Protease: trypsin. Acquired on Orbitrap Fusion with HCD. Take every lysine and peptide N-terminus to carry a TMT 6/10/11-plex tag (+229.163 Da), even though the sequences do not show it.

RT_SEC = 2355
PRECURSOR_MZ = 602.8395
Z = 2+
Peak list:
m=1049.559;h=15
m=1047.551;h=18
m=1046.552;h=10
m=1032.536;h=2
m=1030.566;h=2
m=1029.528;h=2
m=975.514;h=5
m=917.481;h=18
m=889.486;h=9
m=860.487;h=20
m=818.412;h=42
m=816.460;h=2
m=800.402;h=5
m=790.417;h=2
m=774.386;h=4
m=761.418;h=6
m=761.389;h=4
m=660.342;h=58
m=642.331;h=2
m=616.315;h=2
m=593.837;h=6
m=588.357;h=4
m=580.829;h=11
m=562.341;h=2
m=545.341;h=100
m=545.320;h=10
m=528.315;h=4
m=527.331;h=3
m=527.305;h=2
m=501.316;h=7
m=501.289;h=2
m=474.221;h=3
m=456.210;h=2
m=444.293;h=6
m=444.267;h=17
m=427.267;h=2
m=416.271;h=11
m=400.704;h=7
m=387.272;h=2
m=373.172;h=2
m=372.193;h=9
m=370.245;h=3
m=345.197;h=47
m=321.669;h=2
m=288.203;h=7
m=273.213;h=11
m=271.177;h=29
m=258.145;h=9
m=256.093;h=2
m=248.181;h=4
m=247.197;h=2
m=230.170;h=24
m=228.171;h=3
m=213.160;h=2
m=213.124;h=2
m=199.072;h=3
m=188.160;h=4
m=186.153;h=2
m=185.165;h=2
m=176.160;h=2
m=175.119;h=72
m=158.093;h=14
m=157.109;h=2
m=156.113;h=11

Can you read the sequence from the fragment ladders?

The precursor ion at m/z 602.8395 carries charge 2+, so its neutral mass is 1203.664 Da.

Reading the y ions from the C-terminus, with water plus a proton (19.018) as the start:
y1 175.119: +156.101 = R
y2 288.203: +113.084 = L/I
y3 387.272: +99.069 = V
y4 444.293: +57.021 = G
y5 545.341: +101.048 = T
y7 761.418: +216.077 = maybe C + L/I, or D + T, or E + S; order not shown
y8 860.487: +99.069 = V
Between the last y ion and the whole peptide (MH+): 344.18 = D with the terminal +229.16

Here is the b series, read from the N-terminus and starting from a proton (1.007):
b1 345.197: +344.190 = D with the terminal +229.16
b2 444.267: +99.070 = V
b3 545.320: +101.053 = T
b4 660.342: +115.022 = D
b5 761.389: +101.047 = T
b6 818.412: +57.023 = G
b7 917.481: +99.069 = V
b8 1030.566: +113.085 = L/I
From the last b ion to the whole peptide (MH+, less water): 156.10 = R

Spectrum assigned to DVTDTGVLR (calc. 1203.666 Da). These steps cannot tell L from I.

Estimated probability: 0.99
Peak assignments: 175.119 = y1; 288.203 = y2; 387.272 = y3; 444.293 = y4; 545.341 = y5; 761.418 = y7; 860.487 = y8; 345.197 = b1; 444.267 = b2; 545.320 = b3; 660.342 = b4; 761.389 = b5; 818.412 = b6; 917.481 = b7; 1030.566 = b8; 157.109 = y1-H2O; 158.093 = y1-NH3; 271.177 = y2-NH3; 370.245 = y3-NH3; 427.267 = y4-NH3; 527.331 = y5-H2O; 528.315 = y5-NH3; 527.305 = b3-H2O; 642.331 = b4-H2O; 800.402 = b6-H2O; 416.271 = a2; 790.417 = a6; 889.486 = a7; 593.837 = precursor-H2O++; 185.165 = internal VL-CO; 213.160 = internal VL; 258.145 = internal TGV; 373.172 = internal DTGV; 230.170 = intact tag